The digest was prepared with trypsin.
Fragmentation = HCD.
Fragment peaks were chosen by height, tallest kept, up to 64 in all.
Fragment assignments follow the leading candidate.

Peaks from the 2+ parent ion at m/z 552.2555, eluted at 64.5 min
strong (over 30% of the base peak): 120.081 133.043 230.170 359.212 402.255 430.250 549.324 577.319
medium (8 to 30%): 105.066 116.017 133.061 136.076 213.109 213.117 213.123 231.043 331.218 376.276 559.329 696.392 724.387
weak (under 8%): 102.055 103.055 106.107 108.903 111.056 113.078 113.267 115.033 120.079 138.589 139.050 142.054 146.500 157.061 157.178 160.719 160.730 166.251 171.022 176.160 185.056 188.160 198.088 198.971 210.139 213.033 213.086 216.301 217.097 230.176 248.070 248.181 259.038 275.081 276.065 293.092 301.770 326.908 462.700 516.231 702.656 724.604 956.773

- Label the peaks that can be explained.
  y1 at 133.06 | y2 at 293.09 | b1 at 359.21 | b2 at 430.25 | b3 at 577.32 | b4 at 724.39 | y2-H2O at 275.08 | y2-NH3 at 276.07 | a1 at 331.22 | a2 at 402.26 | a3 at 549.32 | a4 at 696.39 | int SC(cam) at 248.07 | imm. E at 102.06 | imm. F at 120.08 | imm. C(cam) at 133.04 | tag ion at 230.17

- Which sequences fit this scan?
  (tmt)-EAFFSC(cam)N (95%)